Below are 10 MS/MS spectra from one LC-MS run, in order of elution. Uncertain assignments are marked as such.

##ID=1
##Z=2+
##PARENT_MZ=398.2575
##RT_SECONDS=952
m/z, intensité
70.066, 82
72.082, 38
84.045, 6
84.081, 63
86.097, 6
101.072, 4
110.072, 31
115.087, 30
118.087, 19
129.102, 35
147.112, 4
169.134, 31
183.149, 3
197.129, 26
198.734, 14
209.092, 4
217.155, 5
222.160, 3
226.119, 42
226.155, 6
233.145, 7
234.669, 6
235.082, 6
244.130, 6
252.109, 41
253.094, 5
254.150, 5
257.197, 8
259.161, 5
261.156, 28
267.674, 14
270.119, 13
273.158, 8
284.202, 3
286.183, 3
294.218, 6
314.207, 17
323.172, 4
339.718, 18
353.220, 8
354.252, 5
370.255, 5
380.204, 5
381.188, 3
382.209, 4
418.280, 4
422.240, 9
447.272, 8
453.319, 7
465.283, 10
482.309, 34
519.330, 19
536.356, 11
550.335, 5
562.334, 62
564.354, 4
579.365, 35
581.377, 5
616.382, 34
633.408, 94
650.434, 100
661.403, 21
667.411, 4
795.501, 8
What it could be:
  KKPQPVV [98%]
PTMs: none
Precursor mass error: -1.2 ppm
Neutral mass: 794.500 Da
Marked peaks: y1 (118.087); y2 (217.155); y3 (314.207); y6 (667.411); b2 (257.197); b3 (354.252); b4 (482.309); b5 (579.365); b6^2+ (339.718); b4-17 (465.283); b4-17^2+ (233.145); b5-17 (562.334); b6-17 (661.403); int(PQP) (323.172); int(PQPV) (422.240); imm(P) (70.066); imm(V) (72.082); imm(Q-17) (84.045); imm(K-17) (84.081); imm(Q) (101.072)

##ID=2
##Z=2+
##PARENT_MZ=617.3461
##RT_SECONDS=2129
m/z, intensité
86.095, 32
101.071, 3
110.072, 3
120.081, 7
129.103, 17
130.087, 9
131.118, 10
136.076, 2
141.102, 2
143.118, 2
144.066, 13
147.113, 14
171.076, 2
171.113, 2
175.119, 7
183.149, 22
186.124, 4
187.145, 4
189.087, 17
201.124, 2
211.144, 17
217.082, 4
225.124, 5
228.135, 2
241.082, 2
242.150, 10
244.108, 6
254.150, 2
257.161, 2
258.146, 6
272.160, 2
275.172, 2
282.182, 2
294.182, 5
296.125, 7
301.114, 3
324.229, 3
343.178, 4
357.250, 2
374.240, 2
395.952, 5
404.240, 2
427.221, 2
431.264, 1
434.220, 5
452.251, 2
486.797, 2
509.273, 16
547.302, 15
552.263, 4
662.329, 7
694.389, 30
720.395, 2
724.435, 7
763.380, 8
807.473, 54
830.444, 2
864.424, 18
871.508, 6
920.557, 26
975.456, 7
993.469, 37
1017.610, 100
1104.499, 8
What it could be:
  DTPLIK(cam)GSAFK [45%]
  DTPIIK(cam)GSAFK [45%]
These differ only by I and L, which have the same mass.
Neutral mass: 1232.678 Da
Marked peaks for the first candidate: y1 (147.113); y2 (294.182); y4 (452.251); y5 (509.273); y6 (694.389); y7 (807.473); y7^2+ (404.240); y8 (920.557); y9 (1017.610); b2 (217.082); b4 (427.221); y1-18 (129.103); y1-17 (130.087); b3-18 (296.125); a2 (189.087); int(PL-28) (183.149); int(PL) (211.144); int(PLI) (324.229); imm(L/I) (86.095); imm(F) (120.081)

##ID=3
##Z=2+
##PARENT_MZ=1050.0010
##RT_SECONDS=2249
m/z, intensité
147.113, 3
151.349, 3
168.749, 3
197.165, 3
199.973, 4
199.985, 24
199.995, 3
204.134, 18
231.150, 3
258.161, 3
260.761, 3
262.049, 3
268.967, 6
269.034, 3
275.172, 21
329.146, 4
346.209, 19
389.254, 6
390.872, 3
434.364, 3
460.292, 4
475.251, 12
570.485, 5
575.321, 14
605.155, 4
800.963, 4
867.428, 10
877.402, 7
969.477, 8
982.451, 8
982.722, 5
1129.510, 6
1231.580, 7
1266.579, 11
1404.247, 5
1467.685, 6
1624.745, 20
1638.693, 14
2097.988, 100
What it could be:
  KFIADQEHFDTYQEAAGK selected as M+1 [99%]
PTMs: none
Neutral mass: 2097.987 Da (M+1 peak)
Marked peaks: y1 (147.113); y2 (204.134); y3 (275.172); y4 (346.209); y5 (475.251); y8 (867.428); y9 (982.451); y10 (1129.510); y11 (1266.579); y14 (1638.693); b3 (389.254); b4 (460.292); b5 (575.321); b8 (969.477); b10 (1231.580); b2-18 (258.161); prec (2097.988); int(QEA) (329.146)

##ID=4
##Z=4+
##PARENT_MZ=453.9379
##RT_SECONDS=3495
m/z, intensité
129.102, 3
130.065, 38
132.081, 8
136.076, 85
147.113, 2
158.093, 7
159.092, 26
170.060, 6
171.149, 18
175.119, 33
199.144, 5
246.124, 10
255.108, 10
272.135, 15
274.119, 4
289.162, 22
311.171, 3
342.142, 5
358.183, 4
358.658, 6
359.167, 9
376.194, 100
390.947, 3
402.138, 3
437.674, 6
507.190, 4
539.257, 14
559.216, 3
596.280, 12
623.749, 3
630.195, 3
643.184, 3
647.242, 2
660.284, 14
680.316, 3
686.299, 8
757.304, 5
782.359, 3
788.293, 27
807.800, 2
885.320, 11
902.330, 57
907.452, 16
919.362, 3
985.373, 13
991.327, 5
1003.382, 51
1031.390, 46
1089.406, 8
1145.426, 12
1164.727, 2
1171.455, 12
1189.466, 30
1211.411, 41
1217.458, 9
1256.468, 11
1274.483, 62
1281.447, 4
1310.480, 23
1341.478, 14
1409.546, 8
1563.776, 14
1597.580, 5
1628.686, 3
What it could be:
  VVSWYDNEWGYSNR and a calcium ion in place of two protons (+37.947 Da), position not fixed by the fragments [90%]
Neutral mass: 1811.722 Da
Marked peaks: y1 (175.119); y2 (289.162); y3 (376.194); y4 (539.257); y5 (596.280); y6 (782.359); y10 (1341.478); y12^2+ (807.800); b2 (199.144); b6 (788.293); b7 (902.330); b9 (1217.458); b10 (1274.483); y1-17 (158.093); y2-17 (272.135); y3-18 (358.183); y3-17 (359.167); y12-17 (1597.580); b10-18 (1256.468); a2 (171.149); a9 (1189.466); int(SW-28) (246.124); int(SW) (274.119); imm(Y) (136.076); imm(W) (159.092)

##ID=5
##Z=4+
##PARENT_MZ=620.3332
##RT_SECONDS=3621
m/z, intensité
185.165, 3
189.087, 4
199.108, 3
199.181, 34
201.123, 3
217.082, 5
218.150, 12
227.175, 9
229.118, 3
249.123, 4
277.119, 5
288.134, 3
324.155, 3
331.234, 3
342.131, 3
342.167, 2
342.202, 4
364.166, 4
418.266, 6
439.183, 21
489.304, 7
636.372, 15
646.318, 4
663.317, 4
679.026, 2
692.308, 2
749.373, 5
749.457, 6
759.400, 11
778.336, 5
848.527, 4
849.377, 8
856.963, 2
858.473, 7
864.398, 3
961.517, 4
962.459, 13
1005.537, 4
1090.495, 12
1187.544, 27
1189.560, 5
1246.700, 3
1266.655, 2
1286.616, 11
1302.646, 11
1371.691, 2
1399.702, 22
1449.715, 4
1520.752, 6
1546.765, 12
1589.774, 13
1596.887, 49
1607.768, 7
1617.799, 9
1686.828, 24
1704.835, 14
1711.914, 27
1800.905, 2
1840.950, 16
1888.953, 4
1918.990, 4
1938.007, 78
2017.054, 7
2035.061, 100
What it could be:
  IIDTPPEN(deam)GHRPSVDVLFASIAK selected as M+1 [90%]
PTMs: deamidation on N8
Neutral mass: 2477.304 Da (M+1 peak)
Marked peaks: y2 (218.150); y3 (331.234); y4 (418.266); y5 (489.304); y6 (636.372); y7 (749.457); y8 (848.527); y12 (1246.700); y15 (1596.887); y16 (1711.914); y17 (1840.950); y18 (1938.007); y19 (2035.061); y19^3+ (679.026); b2 (227.175); b3 (342.202); y2-17 (201.123); y19-18 (2017.054); b8-17 (864.398); b14-17^2+ (749.373); a2 (199.181); int(DT-28) (189.087); int(TP) (199.108); int(DT) (217.082); int(ID) (229.118); int(PPE) (324.155); int(PEN(deam)) (342.131); int(PPEN(deam)) (439.183); int(PEN(deam)GHR) (692.308)

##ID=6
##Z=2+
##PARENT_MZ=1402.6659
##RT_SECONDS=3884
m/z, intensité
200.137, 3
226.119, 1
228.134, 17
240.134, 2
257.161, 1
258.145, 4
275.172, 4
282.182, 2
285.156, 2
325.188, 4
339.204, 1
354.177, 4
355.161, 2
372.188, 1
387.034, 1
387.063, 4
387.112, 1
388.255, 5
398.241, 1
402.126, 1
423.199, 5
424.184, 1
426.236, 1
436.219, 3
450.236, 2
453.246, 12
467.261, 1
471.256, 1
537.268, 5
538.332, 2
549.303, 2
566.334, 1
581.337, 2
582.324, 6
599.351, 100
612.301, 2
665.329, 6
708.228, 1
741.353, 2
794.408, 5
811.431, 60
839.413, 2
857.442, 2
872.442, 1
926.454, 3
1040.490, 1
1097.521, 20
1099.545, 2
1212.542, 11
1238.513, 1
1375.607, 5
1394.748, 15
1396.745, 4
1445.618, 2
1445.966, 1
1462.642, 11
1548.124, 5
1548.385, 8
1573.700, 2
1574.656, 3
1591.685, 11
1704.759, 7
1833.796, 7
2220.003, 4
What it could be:
  INIGSVGN(deam)TLELESYDGNDPDPNLQK selected as M+1 [90%]
PTMs: deamidation on N8
Neutral mass: 2803.317 Da (M+1 peak)
Marked peaks: y2 (275.172); y3 (388.255); y5 (599.351); y7 (811.431); y8 (926.454); y9 (1040.490); y10 (1097.521); y11 (1212.542); y12 (1375.607); y13 (1462.642); y14 (1591.685); y15 (1704.759); y16 (1833.796); y20 (2220.003); b2 (228.134); b4 (398.241); b9 (857.442); b11 (1099.545); y2-18 (257.161); y2-17 (258.145); y5-17 (582.324); y7-17 (794.408); y13-17 (1445.618); y14-18 (1573.700); y14-17 (1574.656); b5-18 (467.261); b6-18 (566.334); b9-18 (839.413); a2 (200.137); int(NIG) (285.156); int(PNL) (325.188); int(NIGS) (372.188); int(DGND) (402.126); int(PDPN) (424.184); int(PNLQ) (453.246); int(PDPNL) (537.268); int(PDPNLQ) (665.329)

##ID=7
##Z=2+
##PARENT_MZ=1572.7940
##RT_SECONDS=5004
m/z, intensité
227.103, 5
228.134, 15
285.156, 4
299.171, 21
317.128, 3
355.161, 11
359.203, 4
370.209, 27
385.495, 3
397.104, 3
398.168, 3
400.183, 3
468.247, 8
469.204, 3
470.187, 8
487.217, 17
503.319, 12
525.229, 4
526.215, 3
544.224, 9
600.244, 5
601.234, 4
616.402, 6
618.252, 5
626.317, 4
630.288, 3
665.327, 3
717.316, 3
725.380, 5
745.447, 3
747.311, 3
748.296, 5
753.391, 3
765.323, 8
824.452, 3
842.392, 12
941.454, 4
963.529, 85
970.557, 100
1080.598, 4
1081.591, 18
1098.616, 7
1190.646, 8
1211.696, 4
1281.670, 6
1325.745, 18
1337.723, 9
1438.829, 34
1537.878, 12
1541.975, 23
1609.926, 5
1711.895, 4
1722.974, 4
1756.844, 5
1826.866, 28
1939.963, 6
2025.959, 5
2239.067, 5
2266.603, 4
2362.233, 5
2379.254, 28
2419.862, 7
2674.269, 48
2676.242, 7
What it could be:
  SDVNAMFPETTDLNAVLNLQPQELSAVVK selected as M+1 [80%]
  SDVNAMFPETTDLN(deam)AVLNLQPQELSAVVK [10%]
The 1 Da shift has two readings: isotope or deamidation.
Neutral mass: 3143.573 Da (M+1 peak)
Marked peaks for the first candidate: y5 (503.319); y6 (616.402); y7 (745.447); y9 (970.557); y10 (1098.616); y11 (1211.696); y12 (1325.745); y13 (1438.829); y14 (1537.878); y16 (1722.974); y22 (2379.254); b5 (487.217); b6 (618.252); b7 (765.323); y10-18 (1080.598); y10-17 (1081.591); y22-17 (2362.233); b4-18 (398.168); b5-18 (469.204); b5-17 (470.187); b6-18 (600.244); b6-17 (601.234); b7-18 (747.311); b7-17 (748.296); int(PE) (227.103); int(LN) (228.134); int(VNA) (285.156); int(LNA) (299.171); int(NAM) (317.128); int(PQE) (355.161); int(DVNA) (400.183); int(PQEL) (468.247); int(PETTD) (544.224); int(PQELSA) (626.317)

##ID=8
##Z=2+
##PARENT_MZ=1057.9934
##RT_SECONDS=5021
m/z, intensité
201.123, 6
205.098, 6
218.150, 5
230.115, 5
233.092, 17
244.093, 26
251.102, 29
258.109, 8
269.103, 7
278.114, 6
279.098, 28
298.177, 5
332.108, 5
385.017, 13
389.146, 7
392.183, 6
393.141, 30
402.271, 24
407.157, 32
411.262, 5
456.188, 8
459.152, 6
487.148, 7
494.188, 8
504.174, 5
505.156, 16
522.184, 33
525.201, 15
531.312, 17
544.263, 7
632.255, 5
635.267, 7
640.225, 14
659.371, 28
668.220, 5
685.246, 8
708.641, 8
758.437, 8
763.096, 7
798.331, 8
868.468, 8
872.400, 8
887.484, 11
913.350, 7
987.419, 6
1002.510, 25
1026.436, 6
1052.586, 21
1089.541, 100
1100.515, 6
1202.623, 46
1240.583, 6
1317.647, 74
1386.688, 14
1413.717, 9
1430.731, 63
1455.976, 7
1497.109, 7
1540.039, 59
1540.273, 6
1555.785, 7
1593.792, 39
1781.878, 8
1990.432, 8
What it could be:
  N(deam)YNEYLDISDEVQEALAK [70%]
  NYN(deam)EYLDISDEVQEALAK [25%]
Positional isomers that this scan does not fully resolve.
Neutral mass: 2113.972 Da
Marked peaks for the first candidate: y2 (218.150); y4 (402.271); y5 (531.312); y6 (659.371); y7 (758.437); y8 (887.484); y9 (1002.510); y10 (1089.541); y11 (1202.623); y12 (1317.647); y13 (1430.731); y14 (1593.792); b2 (279.098); b3 (393.141); b4 (522.184); b5 (685.246); b6 (798.331); b7 (913.350); b8 (1026.436); y2-17 (201.123); y13-17 (1413.717); b4-18 (504.174); b4-17 (505.156); b5-17 (668.220); a2 (251.102); a4 (494.188); int(QE-28) (230.115); int(NE) (244.093); int(QE) (258.109); int(YN) (278.114); int(SDE) (332.108); int(YNE-18) (389.146); int(YLD) (392.183); int(YNE) (407.157)

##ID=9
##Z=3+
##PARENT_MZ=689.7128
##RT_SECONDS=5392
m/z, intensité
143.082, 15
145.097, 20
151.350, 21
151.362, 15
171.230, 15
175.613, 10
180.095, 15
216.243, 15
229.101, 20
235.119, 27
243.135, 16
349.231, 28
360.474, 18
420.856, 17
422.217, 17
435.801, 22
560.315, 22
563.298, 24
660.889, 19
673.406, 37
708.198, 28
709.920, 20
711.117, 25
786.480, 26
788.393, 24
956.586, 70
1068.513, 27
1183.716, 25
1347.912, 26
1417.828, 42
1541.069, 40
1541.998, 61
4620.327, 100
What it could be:
  AAMFDIPHNIGLILQSLGR selected as M+1 [90%]
PTMs: none
Neutral mass: 2066.117 Da (M+1 peak)
Marked peaks: y5 (560.315); y6 (673.406); y7 (786.480); y9 (956.586); y11 (1183.716); y12^2+ (660.889); y13 (1417.828); b2 (143.082); int(HNIG) (422.217)

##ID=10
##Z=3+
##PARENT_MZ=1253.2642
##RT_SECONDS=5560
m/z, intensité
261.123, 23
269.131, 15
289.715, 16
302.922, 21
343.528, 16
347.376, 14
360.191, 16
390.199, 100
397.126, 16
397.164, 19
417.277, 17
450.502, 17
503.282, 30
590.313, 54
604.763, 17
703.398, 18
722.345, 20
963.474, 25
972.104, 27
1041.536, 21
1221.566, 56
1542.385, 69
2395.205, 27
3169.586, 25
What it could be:
  IKSEPSFGDPYVMVITALDDEDIEEEMLSIGADK selected as M+1 [60%]
Neutral mass: 3756.771 Da (M+1 peak)
Marked peaks: y4 (390.199); y5 (503.282); y6 (590.313); y7 (703.398); y9 (963.474); b11 (1221.566); int(PY) (261.123); int(PYV) (360.191)

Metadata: The sample: organism: Treponema phagedenis; material: cell pellet. Digestion enzyme: trypsin. For these measurements the instrument was Q Exactive.